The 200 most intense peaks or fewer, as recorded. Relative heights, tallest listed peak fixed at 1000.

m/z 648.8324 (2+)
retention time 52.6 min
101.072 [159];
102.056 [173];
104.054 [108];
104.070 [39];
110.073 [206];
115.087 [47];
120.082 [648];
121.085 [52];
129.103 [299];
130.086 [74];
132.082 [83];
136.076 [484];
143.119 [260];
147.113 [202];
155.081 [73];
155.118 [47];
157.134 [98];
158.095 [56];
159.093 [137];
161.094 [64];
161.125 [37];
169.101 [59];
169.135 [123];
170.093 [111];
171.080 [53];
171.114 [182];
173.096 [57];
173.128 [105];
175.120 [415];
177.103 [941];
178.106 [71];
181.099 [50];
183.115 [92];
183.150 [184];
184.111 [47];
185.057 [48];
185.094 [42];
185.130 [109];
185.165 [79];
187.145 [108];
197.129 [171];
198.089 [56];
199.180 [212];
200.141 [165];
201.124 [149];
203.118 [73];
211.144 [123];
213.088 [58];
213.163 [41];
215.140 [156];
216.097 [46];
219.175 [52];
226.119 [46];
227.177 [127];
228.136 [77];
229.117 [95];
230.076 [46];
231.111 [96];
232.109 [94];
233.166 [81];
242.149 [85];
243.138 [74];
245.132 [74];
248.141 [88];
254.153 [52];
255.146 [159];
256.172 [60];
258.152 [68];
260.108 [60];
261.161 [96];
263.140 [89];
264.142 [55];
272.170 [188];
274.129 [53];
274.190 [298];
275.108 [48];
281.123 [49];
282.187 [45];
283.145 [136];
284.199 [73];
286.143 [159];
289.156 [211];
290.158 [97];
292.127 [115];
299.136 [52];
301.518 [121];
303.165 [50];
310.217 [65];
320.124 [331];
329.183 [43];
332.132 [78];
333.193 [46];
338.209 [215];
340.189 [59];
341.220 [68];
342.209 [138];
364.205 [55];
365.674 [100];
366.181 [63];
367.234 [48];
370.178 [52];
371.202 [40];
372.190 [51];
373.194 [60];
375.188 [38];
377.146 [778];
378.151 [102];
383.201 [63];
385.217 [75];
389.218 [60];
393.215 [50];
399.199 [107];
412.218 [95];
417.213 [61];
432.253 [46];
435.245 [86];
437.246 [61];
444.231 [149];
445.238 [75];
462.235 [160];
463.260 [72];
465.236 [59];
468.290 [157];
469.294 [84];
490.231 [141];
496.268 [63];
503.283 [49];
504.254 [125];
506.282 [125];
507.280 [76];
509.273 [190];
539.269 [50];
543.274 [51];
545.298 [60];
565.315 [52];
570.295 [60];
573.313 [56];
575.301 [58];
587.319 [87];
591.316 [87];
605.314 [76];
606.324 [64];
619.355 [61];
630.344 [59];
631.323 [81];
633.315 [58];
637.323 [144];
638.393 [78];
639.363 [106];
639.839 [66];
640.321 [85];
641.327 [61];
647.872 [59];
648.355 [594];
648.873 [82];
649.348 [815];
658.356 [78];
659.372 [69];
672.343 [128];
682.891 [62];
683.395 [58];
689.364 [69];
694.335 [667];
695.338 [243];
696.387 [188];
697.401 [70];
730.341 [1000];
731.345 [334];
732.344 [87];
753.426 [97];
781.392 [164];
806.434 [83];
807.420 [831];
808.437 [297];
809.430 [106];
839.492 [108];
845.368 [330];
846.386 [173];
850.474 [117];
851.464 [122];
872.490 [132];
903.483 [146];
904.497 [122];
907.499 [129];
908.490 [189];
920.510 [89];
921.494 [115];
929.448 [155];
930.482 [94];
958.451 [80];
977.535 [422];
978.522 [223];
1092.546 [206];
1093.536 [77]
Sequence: (cam)-FDGILGMAYPR (prob. 0.90)
Chemical formula: C59H89N15O16S; Monoisotopic mass: 1295.6332 Da; Intensity explained: 30%; Backbone bonds with an ion: 9 of 10; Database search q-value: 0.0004; Protein: Cathepsin D (CTSD, P07339); Position in protein: 195-205; Species: Homo sapiens
Interpreted peaks:
175.120,y1
272.170,y2
506.282,y4
637.323,y5
694.335,y6
807.420,y7
920.510,y8
977.535,y9
1092.546,y10
320.124,b2
377.146,b3
490.231,b4
158.095,y1-NH3
255.146,y2-NH3
903.483,y8-NH3
177.103,a1
292.127,a2
462.235,a4
640.321,precursor-NH3++
260.108,internal GMA
284.199,internal GIL
341.220,internal GILG
104.054,immonium M
120.082,immonium F
136.076,immonium Y
121.085,immonium F isotope
178.106,a1 isotope
378.151,b3 isotope
695.338,y6 isotope

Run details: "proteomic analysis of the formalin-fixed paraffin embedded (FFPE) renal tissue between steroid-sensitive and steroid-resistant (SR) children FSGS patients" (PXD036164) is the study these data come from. Source organism: Homo sapiens. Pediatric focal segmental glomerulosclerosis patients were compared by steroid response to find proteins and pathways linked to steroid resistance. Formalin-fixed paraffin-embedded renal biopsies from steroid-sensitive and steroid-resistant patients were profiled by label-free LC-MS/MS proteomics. Recorded for this sample: material: kidney biopsy, formalin-fixed paraffin-embedded; clinical group: focal segmental glomerulosclerosis (children). Enzyme: trypsin. Which instrument and fragmentation? Q Exactive HF and HCD.